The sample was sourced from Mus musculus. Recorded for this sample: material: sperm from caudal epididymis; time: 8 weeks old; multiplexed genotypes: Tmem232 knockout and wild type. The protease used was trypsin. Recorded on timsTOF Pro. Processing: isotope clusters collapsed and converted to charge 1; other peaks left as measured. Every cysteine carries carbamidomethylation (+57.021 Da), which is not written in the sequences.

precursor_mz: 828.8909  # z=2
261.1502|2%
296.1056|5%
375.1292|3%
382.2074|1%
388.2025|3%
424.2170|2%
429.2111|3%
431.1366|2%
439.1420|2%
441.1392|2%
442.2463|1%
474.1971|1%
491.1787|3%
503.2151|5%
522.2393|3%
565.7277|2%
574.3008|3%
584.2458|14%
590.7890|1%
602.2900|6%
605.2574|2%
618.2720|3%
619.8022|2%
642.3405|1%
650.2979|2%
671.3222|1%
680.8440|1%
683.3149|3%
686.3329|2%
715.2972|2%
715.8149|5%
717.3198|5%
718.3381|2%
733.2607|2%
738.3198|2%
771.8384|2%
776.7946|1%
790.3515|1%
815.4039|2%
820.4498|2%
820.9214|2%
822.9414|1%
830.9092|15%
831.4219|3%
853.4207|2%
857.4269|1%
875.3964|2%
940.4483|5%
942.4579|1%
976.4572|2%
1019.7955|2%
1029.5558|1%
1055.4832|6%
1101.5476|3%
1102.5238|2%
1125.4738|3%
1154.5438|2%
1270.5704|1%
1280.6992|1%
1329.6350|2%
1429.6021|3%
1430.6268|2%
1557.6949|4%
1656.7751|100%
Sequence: VKCDVN(deam)SGLVCYNK
Confidence: 99%
Theoretical neutral mass: 1655.7647 Da; Error: +1.5 ppm; Matched intensity: 23%; Taxon: Mus musculus
Assigned peaks: internal CDV at 375.1292, b(3) at 388.2025, y(3) at 424.2170, a(5) at 574.3008, y(4) at 584.2458, b(5) at 602.2900, y(5) at 683.3149, y(12)++ at 715.2972, b(6) at 717.3198, y(7) at 853.4207, y(8) at 940.4483, y(9) at 1055.4832, y(10) at 1154.5438, y(12) at 1429.6021, y(13) at 1557.6949